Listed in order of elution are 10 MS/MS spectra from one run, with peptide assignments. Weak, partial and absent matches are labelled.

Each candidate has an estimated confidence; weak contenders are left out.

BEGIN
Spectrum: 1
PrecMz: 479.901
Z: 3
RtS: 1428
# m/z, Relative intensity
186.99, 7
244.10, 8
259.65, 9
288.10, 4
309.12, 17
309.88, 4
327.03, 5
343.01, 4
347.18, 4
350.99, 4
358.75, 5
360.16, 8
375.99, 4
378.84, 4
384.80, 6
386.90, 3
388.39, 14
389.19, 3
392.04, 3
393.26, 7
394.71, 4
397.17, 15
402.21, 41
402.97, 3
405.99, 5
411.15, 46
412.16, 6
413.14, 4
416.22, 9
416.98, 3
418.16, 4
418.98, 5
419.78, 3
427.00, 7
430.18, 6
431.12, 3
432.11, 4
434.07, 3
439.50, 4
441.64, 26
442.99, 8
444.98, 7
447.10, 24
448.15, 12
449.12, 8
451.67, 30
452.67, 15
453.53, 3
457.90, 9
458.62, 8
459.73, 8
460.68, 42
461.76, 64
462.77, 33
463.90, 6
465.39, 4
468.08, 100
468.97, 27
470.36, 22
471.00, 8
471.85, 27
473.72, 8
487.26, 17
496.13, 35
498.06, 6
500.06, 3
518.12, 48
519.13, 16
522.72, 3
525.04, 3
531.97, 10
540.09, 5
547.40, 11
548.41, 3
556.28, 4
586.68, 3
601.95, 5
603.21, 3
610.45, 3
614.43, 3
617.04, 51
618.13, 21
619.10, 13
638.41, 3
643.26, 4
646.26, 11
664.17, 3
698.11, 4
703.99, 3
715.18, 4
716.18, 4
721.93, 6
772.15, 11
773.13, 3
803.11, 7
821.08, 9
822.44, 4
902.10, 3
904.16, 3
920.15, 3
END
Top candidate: EAGTTM[Oxidation]DVVAAQTK (high)
Formula: C58H100N16O24S
Bonds covered: 5 of 13
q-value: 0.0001
What each peak is:
ion	m/z
y3	375.99
y4	447.10
y5	518.12
y5^2	259.65
y6	617.04
y6^2	309.12
y8^2	416.22
b8	821.08
b8^2	411.15
b9^2	460.68
b10^2	496.13
b8-18^2	402.21
b9-18^2	451.67
b10-18^2	487.26
b11^2 or y10-17^2	531.97
y5 13C	519.13
y6 13C	618.13

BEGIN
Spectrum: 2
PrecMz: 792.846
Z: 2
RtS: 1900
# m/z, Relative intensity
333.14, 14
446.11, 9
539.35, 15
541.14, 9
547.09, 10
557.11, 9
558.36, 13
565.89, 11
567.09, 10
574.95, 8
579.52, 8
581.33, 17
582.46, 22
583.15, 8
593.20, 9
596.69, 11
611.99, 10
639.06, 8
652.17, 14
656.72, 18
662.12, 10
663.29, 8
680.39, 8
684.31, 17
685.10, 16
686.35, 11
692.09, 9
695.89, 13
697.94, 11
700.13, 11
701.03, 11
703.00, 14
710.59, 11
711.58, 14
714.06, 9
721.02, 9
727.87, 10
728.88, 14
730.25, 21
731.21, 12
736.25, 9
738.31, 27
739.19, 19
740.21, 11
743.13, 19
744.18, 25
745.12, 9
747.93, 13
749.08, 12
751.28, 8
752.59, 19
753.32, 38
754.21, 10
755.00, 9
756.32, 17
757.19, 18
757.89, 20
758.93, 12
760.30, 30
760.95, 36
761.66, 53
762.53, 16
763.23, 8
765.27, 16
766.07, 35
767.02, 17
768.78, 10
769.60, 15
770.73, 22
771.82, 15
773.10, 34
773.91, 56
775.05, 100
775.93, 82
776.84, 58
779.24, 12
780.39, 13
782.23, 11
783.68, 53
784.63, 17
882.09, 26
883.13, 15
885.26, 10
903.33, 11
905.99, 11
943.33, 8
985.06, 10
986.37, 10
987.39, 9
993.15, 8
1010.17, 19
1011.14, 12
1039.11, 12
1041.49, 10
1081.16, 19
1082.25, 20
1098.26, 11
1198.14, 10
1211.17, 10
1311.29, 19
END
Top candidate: LC[Carbamidomethyl]TEAQEC[Carbamidomethyl]M[Oxidation]LTGR (fairly high)
Formula: C61H105N19O24S3
Bonds covered: 8 of 12
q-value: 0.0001
What each peak is:
ion	m/z
y3	333.14
y4	446.11
y5	593.20
y6	753.32
y7	882.09
y8	1010.17
y9	1081.16
y11	1311.29
b5	574.95
b6	703.00
b5-18	557.11
a5	547.09
precursor-18^2	783.68
y6 13C	754.21
y7 13C	883.13
y8 13C	1011.14

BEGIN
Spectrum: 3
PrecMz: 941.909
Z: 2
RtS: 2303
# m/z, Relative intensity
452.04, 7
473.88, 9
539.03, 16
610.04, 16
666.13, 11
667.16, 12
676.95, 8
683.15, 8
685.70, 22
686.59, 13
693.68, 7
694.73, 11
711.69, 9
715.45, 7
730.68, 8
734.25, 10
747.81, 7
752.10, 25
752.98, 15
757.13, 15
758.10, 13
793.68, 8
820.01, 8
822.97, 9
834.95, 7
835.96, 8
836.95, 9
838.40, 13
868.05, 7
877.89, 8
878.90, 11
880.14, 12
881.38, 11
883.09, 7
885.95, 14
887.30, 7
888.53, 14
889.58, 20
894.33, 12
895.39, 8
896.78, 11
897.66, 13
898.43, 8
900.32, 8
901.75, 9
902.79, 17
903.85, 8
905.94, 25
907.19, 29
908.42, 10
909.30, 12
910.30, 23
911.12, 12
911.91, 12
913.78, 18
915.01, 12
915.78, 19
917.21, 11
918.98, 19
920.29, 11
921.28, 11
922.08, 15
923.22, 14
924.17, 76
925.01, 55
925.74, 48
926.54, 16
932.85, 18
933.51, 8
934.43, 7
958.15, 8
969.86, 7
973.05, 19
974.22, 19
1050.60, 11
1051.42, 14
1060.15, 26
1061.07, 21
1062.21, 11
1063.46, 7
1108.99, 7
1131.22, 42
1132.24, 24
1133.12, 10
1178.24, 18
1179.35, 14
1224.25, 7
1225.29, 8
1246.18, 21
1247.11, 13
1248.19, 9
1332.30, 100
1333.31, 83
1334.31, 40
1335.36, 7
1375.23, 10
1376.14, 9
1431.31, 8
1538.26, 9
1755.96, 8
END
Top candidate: KSEYEDASSEFASGYGR (fairly high)
Formula: C80H115N21O32
Bonds covered: 12 of 16
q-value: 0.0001
What each peak is:
ion	m/z
y4	452.04
y5	539.03
y6	610.04
y7	757.13
y8	885.95
y9	973.05
y10	1060.15
y11	1131.22
y12	1246.18
y13	1375.23
y14	1538.26
y16^2	877.89
b6	752.10
b7	822.97
b8	910.30
b13	1431.31
y8-18	868.05
b10-17	1108.99
precursor-18^2	932.85
b6 13C	752.98
b8 13C	911.12
y10 13C	1061.07
y11 13C	1132.24
y12 13C	1247.11
y13 13C	1376.14

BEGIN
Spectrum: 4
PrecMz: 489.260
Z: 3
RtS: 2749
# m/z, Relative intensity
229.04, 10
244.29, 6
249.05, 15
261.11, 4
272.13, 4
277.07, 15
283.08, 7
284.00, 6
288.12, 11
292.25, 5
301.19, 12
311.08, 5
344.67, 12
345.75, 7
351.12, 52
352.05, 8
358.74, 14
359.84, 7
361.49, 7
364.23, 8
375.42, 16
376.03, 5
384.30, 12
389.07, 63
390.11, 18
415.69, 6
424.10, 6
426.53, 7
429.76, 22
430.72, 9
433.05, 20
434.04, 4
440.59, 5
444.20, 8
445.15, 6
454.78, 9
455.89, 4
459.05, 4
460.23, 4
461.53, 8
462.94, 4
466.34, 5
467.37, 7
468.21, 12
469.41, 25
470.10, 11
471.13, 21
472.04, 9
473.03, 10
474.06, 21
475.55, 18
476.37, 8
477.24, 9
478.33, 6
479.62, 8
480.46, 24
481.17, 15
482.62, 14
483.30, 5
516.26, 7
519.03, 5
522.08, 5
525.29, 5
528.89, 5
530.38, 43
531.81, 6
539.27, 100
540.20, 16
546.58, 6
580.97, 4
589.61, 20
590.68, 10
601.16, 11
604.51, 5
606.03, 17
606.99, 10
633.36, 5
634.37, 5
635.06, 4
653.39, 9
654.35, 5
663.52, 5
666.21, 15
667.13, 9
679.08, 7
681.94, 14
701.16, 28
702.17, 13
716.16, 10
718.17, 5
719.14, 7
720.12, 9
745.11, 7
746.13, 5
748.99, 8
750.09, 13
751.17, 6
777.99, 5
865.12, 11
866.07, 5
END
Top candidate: TRYDDVDLVTIR (fairly high)
Formula: C63H104N18O22
Bonds covered: 3 of 11
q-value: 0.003
What each peak is:
ion	m/z
y2	288.12
y3	389.07
y6^2	358.74
b9^2	539.27
b9-18^2	530.38
y3 13C	390.11

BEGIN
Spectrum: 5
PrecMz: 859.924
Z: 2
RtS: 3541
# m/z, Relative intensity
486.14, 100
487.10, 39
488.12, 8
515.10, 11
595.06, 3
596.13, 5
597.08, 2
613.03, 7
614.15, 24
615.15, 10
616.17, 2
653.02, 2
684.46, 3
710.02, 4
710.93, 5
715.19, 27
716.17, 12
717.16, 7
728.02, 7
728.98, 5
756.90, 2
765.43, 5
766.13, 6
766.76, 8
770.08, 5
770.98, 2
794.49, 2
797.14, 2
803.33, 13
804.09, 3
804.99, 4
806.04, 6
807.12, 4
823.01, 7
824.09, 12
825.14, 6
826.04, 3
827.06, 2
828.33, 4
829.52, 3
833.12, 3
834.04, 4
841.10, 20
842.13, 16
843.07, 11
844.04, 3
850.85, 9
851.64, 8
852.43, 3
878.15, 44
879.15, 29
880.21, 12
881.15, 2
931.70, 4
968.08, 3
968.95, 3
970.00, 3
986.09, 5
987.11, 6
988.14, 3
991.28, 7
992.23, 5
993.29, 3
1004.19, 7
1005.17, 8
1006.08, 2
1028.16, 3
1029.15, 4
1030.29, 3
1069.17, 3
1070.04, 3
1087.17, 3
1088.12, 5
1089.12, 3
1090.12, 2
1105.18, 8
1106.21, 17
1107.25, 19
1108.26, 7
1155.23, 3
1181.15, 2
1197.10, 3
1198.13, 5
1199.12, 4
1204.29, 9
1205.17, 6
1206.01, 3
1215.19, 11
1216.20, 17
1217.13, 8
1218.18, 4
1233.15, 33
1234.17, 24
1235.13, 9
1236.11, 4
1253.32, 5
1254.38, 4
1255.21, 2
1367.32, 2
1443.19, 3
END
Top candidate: STYNFDIYTQPITR (high)
Formula: C78H115N19O25
Bonds covered: 7 of 13
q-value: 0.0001
What each peak is:
ion	m/z
y4	486.14
y5	614.15
y6	715.19
y7	878.15
y8	991.28
y9	1106.21
y10	1253.32
b5	613.03
b6	728.02
b7	841.10
b8	1004.19
b9	1105.18
b10	1233.15
b5-18	595.06
b6-18	710.02
b6-17	710.93
b7-17	824.09
b8-18	986.09
b8-17	987.11
b9-18	1087.17
b10-18	1215.19
b10-17	1216.20
precursor-18^2	850.85
y4 13C	487.10
y5 13C	615.15
y6 13C	716.17
b7-17 13C	825.14
y7 13C	879.15
b8-17 13C	988.14
y8 13C	992.23
b10-17 13C	1217.13
b10 13C	1234.17
y10 13C	1254.38

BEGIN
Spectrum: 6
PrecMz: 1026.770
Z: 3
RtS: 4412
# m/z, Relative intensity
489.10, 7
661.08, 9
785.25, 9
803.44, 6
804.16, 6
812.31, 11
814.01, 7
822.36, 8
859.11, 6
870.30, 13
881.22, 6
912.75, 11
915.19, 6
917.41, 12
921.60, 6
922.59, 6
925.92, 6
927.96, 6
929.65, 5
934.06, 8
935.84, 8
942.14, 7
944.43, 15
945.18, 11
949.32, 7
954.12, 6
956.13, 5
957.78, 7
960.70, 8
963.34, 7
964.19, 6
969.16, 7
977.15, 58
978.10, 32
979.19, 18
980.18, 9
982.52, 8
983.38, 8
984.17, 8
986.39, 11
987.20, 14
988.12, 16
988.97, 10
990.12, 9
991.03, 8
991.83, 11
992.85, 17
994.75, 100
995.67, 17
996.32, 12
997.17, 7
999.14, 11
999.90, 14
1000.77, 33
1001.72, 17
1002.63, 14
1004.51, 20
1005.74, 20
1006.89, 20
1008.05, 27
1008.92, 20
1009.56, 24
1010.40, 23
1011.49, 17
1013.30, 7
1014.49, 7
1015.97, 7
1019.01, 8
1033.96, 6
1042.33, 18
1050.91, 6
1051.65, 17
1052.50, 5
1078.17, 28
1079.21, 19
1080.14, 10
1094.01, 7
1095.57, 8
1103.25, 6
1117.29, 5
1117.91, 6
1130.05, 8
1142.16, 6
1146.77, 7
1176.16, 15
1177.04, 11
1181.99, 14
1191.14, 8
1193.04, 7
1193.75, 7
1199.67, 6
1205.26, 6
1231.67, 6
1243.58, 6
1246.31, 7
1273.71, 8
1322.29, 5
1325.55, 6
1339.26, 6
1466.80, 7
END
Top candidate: M[Oxidation]SLWYEHMGMLDDDFLTPESEEC[Carbamidomethyl]VK (low); or MSLWYEHM[Oxidation]GMLDDDFLTPESEEC[Carbamidomethyl]VK (very low); or MSLWYEHMGM[Oxidation]LDDDFLTPESEEC[Carbamidomethyl]VK (very low)
What each peak is (first sequence):
ion	m/z
y8	977.15
y13^2	785.25
y17^2	992.85
b7	963.34
b15^2	944.43
b16^2	1000.77
b17^2	1051.65
y8 13C	978.10

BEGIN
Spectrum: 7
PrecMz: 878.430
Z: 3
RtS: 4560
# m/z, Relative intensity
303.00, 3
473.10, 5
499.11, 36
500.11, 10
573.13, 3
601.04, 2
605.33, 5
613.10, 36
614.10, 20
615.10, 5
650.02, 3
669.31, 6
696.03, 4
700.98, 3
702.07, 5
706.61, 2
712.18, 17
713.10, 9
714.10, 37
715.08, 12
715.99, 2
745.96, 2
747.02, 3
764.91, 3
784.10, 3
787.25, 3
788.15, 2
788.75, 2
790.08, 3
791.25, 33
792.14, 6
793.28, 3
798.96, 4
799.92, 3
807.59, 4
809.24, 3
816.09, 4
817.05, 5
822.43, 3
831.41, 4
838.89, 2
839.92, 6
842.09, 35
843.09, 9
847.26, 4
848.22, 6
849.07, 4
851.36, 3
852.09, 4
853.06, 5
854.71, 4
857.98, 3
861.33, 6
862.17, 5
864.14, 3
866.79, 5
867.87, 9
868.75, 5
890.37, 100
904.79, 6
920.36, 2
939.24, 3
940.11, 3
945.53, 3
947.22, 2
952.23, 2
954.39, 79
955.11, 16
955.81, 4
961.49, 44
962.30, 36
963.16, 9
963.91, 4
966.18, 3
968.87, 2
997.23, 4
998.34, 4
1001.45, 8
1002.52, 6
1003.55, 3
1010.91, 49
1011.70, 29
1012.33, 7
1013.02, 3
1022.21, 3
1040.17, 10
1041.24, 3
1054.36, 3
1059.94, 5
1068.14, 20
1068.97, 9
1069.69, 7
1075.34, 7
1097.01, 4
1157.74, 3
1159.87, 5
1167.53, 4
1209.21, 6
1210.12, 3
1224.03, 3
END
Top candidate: LGSALMQDPSMSSM[Oxidation]LENLVNPVQR (low); or LGSALMQDPSM[Oxidation]SSMLENLVNPVQR (very low); or LGSALM[Oxidation]QDPSMSSMLENLVNPVQR (very low)
What each peak is (first sequence):
ion	m/z
y2	303.00
y4	499.11
y5	613.10
y6	712.18
b6	573.13
b18^2	961.49
b19^2	1010.91
b20^2 or y9	1068.14
y4 13C	500.11
y6 13C	713.10

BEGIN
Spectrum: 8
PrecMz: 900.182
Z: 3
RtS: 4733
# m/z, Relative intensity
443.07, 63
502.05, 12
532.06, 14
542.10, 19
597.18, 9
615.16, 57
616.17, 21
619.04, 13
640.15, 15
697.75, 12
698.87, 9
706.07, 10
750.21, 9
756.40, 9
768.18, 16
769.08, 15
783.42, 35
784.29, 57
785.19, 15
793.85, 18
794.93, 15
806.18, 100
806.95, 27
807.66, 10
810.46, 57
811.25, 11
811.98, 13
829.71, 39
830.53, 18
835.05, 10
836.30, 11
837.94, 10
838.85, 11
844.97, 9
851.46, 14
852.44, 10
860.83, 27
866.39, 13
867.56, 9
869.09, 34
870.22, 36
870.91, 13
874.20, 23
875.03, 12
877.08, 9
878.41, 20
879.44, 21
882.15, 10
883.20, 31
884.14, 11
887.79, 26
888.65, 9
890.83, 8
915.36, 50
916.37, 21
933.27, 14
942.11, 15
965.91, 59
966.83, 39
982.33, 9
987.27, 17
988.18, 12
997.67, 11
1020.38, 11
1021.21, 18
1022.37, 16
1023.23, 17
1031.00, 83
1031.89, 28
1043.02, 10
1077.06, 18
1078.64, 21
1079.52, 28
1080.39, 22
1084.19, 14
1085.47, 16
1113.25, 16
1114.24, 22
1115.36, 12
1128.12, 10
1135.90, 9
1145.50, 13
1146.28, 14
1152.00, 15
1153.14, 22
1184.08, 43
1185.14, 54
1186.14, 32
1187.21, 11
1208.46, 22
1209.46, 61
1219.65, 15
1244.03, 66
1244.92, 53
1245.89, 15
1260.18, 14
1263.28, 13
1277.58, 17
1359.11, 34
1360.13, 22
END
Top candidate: AQQTIILTPIPQPQQVPILSPPYR (high)
Formula: C125H204N32O34
Bonds covered: 9 of 23
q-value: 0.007
What each peak is:
ion	m/z
y4	532.06
y5	619.04
y12^2	697.75
y14^2	810.46
y16^2	915.36
y17^2	965.91
y20^2	1135.90
b5	542.10
b10	1079.52
b15^2	829.71
b20^2	1084.19
b10 13C	1080.39

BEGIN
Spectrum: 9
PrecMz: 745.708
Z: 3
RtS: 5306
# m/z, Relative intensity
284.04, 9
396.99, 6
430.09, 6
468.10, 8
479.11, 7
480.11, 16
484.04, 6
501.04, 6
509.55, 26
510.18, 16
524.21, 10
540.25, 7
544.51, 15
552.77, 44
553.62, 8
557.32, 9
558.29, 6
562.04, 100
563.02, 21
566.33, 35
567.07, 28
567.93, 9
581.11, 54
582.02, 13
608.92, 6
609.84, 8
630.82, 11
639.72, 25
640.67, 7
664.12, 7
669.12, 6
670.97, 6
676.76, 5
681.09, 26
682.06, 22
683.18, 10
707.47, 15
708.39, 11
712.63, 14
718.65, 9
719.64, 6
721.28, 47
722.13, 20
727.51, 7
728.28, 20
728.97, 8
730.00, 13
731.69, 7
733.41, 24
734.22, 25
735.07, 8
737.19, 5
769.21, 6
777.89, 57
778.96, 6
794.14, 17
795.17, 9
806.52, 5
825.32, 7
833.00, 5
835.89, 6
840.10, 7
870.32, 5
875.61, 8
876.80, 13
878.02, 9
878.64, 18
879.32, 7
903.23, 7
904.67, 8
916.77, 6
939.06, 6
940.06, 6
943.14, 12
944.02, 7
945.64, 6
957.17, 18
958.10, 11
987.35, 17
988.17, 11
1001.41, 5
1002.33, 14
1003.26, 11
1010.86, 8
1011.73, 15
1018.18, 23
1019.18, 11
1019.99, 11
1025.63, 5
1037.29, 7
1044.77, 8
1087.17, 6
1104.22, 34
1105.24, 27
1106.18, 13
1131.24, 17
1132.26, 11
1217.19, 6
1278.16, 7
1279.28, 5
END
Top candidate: TLNTGAFQNAIFYLNSFADK (high)
Formula: C103H151N25O31
Bonds covered: 11 of 19
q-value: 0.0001
What each peak is:
ion	m/z
y4	480.11
y5	567.07
y5^2	284.04
y6	681.09
y7	794.14
y8	957.17
y8^2	479.11
y9	1104.22
y9^2	552.77
y16^2	903.23
y18^2	1010.86
b4	430.09
b10	1018.18
b10^2	509.55
b11	1131.24
b11^2	566.33
b12^2	639.72
b13^2	721.28
b14^2	777.89
b16^2	878.64
b18^2	987.35
b19^2	1044.77
y6-17	664.12
y5 13C	567.93
y7 13C	795.17
y8 13C	958.10
b10 13C	1019.18
y9 13C	1105.24
b11 13C	1132.26

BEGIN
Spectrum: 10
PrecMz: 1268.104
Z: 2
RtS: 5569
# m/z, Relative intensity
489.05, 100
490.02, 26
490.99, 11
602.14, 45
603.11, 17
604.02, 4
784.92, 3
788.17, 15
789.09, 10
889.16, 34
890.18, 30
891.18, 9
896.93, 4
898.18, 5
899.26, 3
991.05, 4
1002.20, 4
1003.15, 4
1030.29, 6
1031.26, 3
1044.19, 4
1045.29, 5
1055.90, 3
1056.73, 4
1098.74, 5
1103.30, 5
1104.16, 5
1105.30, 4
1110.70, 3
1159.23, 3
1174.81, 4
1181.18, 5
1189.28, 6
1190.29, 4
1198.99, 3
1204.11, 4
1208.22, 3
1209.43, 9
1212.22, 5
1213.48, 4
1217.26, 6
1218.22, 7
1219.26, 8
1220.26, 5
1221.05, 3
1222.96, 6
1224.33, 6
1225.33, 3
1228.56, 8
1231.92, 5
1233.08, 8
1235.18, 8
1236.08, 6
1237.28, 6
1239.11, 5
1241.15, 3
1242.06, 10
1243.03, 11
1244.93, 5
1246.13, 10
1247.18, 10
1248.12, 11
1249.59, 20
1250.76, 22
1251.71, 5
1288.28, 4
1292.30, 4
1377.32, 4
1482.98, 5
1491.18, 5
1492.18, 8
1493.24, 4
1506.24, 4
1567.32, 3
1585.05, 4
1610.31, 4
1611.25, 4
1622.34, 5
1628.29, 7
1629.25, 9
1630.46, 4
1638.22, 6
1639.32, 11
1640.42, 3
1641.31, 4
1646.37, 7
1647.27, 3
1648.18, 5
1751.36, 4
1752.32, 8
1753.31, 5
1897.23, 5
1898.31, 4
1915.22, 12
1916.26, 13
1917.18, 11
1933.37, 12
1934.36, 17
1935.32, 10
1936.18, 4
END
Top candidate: YFNPVYLFDEGSTITWIPC[Carbamidomethyl]GR (high)
Formula: C119H167N27O33S
Bonds covered: 7 of 20
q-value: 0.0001
What each peak is:
ion	m/z
y4	489.05
y5	602.14
y6	788.17
y7	889.16
y9	1103.30
y11	1247.18
y18^2	1055.90
y4 13C	490.02

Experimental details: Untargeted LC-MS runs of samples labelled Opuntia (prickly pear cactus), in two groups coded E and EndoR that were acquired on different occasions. The digest was prepared with trypsin. Fragmentation mode: CID. MS2 resolution: low (0.5 m/z tolerance).